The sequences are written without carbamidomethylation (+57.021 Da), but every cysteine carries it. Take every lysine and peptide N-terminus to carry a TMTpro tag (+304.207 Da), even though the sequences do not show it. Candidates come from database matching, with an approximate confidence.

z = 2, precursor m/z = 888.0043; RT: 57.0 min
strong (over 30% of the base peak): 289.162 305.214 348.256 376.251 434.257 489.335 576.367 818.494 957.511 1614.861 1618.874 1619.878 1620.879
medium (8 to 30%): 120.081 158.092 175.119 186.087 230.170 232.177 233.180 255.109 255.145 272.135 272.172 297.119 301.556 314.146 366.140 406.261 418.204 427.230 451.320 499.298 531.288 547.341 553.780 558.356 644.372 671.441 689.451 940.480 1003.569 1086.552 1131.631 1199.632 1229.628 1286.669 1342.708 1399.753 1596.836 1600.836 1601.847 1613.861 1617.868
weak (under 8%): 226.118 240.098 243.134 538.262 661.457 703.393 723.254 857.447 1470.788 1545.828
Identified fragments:
ion	m/z
y1 +R	175.12
y2 +N	289.16
y3 +E	418.20
y4 +I	531.29
y5 +L	644.37
y8 +GQQ	957.51
y9 +E	1086.55
y10 +L	1199.63
y11 +S	1286.67
y12 +L	1399.75
b1 +A	376.25
b2 +L	489.34
b3 +S	576.37
b4 +L	689.45
b5 +E	818.49
b7 +GQ	1003.57
b8 +Q	1131.63
y1-NH3	158.09
y2-NH3	272.14
y8-NH3	940.48
b3-H2O	558.36
b4-H2O	671.44
a1	348.26
a4	661.46
internal GQ	186.09
internal LE	243.13
internal GQQ	314.15
internal GQQL	427.23
whole tag	305.21
Putative IDs:
  ALSLEGQQLIENR	99%
PTMs: only the fixed ones
Chemical formula: C70[13C]7H132N20[15N]2O25
Precursor error: +1.7 ppm
Explained intensity: 54%
Cleavages seen: 11 of 12
Source protein: Guanine nucleotide exchange factor DBS (Mcf2l, Q63406)
Neutral mass: 1773.994 Da
Likely interfering peptide: ELPQFATGENLPR, charge 2, m/z 888.48; its peaks: y2 272.17, y4 499.30, b2 547.34, y8 857.45, y11 1229.63, y12 1342.71, b12 1601.85

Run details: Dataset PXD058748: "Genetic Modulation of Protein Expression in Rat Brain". Sample source (organism): Rattus norvegicus. Proteolysis: trypsin. Instrument: Orbitrap Fusion; fragmentation: HCD.